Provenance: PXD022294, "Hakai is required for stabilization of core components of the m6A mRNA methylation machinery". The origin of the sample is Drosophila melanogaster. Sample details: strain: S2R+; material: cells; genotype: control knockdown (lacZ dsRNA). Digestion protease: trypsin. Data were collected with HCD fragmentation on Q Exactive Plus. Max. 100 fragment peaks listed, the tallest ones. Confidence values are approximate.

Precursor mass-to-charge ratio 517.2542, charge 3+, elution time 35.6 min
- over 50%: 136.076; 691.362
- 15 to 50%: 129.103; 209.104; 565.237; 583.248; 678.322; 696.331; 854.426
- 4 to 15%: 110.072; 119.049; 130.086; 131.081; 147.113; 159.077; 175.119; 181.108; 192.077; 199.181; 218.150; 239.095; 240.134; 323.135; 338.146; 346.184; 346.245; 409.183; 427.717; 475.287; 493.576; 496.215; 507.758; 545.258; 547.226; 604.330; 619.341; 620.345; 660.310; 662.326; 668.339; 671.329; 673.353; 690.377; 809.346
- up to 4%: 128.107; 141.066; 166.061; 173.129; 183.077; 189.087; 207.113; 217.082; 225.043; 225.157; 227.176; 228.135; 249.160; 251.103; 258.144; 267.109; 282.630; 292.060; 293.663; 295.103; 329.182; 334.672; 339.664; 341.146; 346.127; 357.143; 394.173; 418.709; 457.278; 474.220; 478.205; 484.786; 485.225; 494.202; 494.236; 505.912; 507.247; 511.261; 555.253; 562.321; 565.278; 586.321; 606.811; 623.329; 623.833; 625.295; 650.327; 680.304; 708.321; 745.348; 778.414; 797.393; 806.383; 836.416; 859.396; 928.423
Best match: AHEASSLYSEEKAK
Confidence in the match: high, 99%
Modified residues: none
Formula: C66H104N18O25
Bonds covered: 13 of 13
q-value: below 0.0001
Fragment assignments: immonium H at 110.072 | y1-18 at 129.103 | y1-17 at 130.086 | internal AS-28 at 131.081 | immonium Y at 136.076 | internal AS-18 at 141.066 | y1 at 147.113 | internal AS at 159.077 | a2 at 181.108 | internal SE-28 at 189.087 | b2 at 209.104 | internal SE at 217.082 | y2 at 218.150 | internal EK-18 at 240.134 | internal YS at 251.103 | internal EK at 258.144 | internal HE at 267.109 | y5-18^2 at 293.663 | internal EKA at 329.182 | b3 at 338.146 | b7-18^2 at 339.664 | internal SEE at 346.127 | y6^2 at 346.184 | y3 at 346.245 | b4 at 409.183 | y7-18^2 at 418.709 | y7^2 at 427.717 | y4-18 at 457.278 | internal SEEK at 474.220 | y4 at 475.287 | b5-18 at 478.205 | y13^3 at 493.576 | b5 at 496.215 | a6 at 555.253 | b6-18 at 565.237 | b6 at 583.248 | y5-18 at 586.321 | y5 at 604.330 | y11^2 at 606.811 | y12-18^2 at 662.326 | a7 at 668.339 | y12^2 at 671.329 | y6-18 at 673.353 | b7-18 at 678.322 | y6 at 691.362 | b7 at 696.331 | y7-18 at 836.416 | y7 at 854.426 | b8 at 859.396 | b9-18 at 928.423